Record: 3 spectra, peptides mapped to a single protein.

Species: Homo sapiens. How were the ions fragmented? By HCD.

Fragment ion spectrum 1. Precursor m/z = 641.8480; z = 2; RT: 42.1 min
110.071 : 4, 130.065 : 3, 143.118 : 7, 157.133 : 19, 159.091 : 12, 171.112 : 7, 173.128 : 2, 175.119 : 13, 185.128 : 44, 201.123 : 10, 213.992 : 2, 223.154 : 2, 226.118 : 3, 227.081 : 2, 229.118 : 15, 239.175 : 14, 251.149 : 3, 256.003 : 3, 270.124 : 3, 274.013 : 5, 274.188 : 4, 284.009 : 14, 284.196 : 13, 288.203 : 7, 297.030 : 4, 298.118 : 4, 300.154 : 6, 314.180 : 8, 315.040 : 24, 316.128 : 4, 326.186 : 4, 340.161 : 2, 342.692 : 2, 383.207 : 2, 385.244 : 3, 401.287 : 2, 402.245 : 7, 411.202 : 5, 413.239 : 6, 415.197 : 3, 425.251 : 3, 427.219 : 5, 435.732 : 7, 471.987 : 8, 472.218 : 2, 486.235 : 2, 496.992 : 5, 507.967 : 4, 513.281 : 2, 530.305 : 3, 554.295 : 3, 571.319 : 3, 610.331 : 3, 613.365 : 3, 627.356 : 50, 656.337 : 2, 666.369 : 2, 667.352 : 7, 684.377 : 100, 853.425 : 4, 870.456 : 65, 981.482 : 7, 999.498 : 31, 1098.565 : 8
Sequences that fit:
1. LAVEWGPQNIR, probability 99%
Ions assigned:
175.119 y1
288.203 y2
402.245 y3
530.305 y4
627.356 y5
314.180 y5++
684.377 y6
342.692 y6++
870.456 y7
435.732 y7++
999.498 y8
1098.565 y9
185.128 b2
284.196 b3
413.239 b4
656.337 b6
513.281 y4-NH3
610.331 y5-NH3
667.352 y6-NH3
853.425 y7-NH3
427.219 y7-NH3++
981.482 y8-H2O
157.133 a2
385.244 a4
143.118 internal-AV-CO
171.112 internal-AV
201.123 internal-VE-CO
226.118 internal-PQ
229.118 internal-VE
298.118 internal-EW-H2O
300.154 internal-AVE
316.128 internal-EW
340.161 internal-PQN
415.197 internal-VEW
472.218 internal-VEWG
486.235 internal-AVEW
159.091 immonium W

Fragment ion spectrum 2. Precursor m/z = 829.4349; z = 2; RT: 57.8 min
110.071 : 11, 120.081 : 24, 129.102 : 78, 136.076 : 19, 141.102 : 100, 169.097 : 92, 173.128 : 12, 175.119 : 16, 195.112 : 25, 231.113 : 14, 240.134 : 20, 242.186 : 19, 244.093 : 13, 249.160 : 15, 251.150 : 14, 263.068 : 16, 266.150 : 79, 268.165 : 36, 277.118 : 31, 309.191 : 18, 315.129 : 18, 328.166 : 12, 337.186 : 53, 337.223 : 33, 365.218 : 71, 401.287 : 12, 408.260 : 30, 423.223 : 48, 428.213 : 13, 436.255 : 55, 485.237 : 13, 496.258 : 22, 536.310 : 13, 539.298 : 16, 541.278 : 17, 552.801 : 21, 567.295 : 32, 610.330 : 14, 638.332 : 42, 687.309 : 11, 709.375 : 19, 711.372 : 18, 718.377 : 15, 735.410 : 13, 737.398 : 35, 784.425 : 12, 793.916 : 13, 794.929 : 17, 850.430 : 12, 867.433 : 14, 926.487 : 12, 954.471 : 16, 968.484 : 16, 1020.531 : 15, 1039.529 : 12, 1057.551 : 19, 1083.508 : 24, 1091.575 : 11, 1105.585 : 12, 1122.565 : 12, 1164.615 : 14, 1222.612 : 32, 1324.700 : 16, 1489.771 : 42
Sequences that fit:
1. APPAVMAAVDQALKEF, probability 99%
Ions assigned:
423.223 y3
536.310 y4
735.410 y6
850.430 y7
1020.531 y9
1091.575 y10
1222.612 y11
1489.771 y14
793.916 y15++
169.097 b2
266.150 b3
337.186 b4
436.255 b5
567.295 b6
638.332 b7
709.375 b8
1122.565 b12
277.118 y2-H2O
718.377 y6-NH3
141.102 a2
309.191 a4
408.260 a5
539.298 a6
195.112 internal-PP
242.186 internal-LK
244.093 internal-DQ
268.165 internal-PAV
315.129 internal-DQA
365.218 internal-PPAV
428.213 internal-DQAL
496.258 internal-PPAVM
541.278 internal-PAVMAA
120.081 immonium F

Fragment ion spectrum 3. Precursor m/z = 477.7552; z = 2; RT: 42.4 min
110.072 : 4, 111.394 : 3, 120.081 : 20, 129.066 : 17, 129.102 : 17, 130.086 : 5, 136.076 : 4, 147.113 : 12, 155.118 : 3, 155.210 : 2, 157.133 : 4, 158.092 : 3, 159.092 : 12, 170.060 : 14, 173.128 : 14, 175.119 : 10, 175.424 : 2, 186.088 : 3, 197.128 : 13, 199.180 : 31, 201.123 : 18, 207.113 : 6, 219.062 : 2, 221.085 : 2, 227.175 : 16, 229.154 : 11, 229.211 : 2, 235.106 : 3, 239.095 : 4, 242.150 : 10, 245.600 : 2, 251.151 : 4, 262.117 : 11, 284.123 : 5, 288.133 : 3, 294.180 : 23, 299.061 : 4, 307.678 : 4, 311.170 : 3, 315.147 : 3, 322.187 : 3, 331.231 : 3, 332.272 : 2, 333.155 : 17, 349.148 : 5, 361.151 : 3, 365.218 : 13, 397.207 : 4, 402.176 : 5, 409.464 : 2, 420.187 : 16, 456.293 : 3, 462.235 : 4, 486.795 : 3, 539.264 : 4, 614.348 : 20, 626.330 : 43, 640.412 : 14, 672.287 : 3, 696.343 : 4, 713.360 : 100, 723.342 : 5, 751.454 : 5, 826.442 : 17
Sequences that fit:
1. GALSFNAFK, probability 99%
Ions assigned:
147.113 y1
294.180 y2
365.218 y3
626.330 y5
713.360 y6
826.442 y7
129.066 b2
242.150 b3
129.102 y1-H2O
130.086 y1-NH3
462.235 y4-NH3
311.170 b4-H2O
158.092 internal-NA-CO
173.128 internal-LS-CO
186.088 internal-NA
201.123 internal-LS
207.113 internal-SF-CO
235.106 internal-SF
262.117 internal-FN
333.155 internal-FNA
349.148 internal-SFN
420.187 internal-SFNA
120.081 immonium F

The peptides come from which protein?
Peroxisomal 2,4-dienoyl-CoA reductase [(3E)-enoyl-CoA-producing] (DECR2, Q9NUI1).

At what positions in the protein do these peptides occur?
APPAVMAAVDQALKEF (89-104), GALSFNAFK (123-131), LAVEWGPQNIR (192-202).

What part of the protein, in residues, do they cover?
36 of 292 residues (12%).